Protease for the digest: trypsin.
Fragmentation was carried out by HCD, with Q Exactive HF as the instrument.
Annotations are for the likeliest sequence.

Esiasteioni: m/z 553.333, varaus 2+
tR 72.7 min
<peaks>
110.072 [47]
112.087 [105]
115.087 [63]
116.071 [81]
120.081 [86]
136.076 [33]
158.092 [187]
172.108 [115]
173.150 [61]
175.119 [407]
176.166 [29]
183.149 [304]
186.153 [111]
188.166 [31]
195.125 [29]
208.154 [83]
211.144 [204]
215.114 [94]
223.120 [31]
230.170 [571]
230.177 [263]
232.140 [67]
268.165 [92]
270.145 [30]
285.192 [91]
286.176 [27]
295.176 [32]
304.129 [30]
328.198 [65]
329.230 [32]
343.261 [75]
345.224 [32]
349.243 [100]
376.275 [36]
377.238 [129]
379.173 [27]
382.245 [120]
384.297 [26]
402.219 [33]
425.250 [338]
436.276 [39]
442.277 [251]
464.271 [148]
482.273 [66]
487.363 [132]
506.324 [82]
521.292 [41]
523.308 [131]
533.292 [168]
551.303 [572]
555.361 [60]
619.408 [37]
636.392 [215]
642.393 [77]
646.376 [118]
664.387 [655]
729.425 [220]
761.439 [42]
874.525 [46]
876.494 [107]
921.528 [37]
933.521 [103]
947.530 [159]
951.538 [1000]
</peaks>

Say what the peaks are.
* 175.119 = y1 +R
* 232.140 = y2 +G
* 345.224 = y3 +L
* 442.277 = y4 +P
* 555.361 = y5 +L
* 642.393 = y6 +S
* 729.425 = y7 +S
* 377.238 = b1 +[TMT6plex]-F
* 464.271 = b2 +S
* 551.303 = b3 +S
* 664.387 = b4 +L
* 761.439 = b5 +P
* 874.525 = b6 +L
* 158.092 = y1-NH3
* 215.114 = y2-NH3
* 328.198 = y3-NH3
* 425.250 = y4-NH3
* 533.292 = b3-H2O
* 646.376 = b4-H2O
* 349.243 = a1
* 436.276 = a2
* 523.308 = a3
* 636.392 = a4
* 183.149 = LP-CO internal
* 211.144 = LP internal
* 268.165 = PLG internal
* 112.087 = imm(R-NH3)
* 120.081 = imm(F)
* 230.170 = tag ion

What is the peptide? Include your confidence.
[TMT6plex]-FSSLPLGR
Confidence in the match: 99%

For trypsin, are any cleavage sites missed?
No.

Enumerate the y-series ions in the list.
y1, y2, y3, y4, y5, y6 and y7.